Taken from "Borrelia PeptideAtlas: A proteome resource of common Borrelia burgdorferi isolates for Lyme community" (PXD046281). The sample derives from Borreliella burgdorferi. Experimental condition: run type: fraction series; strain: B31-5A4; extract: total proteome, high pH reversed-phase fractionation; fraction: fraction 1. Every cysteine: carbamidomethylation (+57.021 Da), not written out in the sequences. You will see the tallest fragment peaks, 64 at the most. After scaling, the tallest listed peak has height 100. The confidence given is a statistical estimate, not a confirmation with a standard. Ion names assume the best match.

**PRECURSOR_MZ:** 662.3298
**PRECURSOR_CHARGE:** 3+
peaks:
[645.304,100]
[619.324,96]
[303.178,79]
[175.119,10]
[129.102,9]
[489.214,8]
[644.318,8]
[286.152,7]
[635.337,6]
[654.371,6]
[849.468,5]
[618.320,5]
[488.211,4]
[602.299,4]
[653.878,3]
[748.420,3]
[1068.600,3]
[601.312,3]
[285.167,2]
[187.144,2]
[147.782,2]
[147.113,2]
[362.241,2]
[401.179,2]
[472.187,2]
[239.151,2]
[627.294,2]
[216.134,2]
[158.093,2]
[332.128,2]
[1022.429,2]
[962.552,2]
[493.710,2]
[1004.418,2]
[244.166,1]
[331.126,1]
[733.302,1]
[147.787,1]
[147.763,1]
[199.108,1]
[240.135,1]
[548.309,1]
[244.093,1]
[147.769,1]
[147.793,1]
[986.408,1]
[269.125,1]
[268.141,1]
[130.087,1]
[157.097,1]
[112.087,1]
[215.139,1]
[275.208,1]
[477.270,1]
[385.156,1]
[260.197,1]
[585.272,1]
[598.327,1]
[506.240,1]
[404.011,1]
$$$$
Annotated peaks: nothing assigned
Likeliest peptide: not identified
Observed mass: 1983.968 Da